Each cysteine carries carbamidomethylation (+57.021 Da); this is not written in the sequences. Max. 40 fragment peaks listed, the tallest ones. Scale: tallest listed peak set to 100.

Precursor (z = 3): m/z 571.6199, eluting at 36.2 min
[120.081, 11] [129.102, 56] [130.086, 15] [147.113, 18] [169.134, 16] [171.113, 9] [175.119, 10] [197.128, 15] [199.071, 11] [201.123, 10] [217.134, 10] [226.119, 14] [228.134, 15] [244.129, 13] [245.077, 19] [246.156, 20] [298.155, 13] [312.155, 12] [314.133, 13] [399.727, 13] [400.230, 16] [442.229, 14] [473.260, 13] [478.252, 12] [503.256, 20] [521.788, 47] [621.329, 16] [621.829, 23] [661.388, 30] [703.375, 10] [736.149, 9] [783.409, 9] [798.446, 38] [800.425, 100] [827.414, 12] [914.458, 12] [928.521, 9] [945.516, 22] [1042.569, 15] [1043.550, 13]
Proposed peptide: EDINPTDKPSIQEAR, confident
Modified residues: none | Elemental formula: C71H117N21O28 | Protein's organism: Sparus aurata | Order not fixed by the main ion series: E1-D2, I3-N4, P5-T6, S10-I11, Q12-E13
Explained peaks: y1 (175.119), b2 (245.077), y2 (246.156), internal-PTD (314.133), internal-PTDK (442.229), y4 (503.256), y11^2 (621.329), y11^2+i (621.829), y6 (703.375), y7 (800.425), y8 (928.521), y9 (1043.550)

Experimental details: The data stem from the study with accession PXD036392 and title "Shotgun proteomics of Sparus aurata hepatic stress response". Taxon: Sparus aurata. For digestion, trypsin was used. Mass spectrometer used: Q Exactive.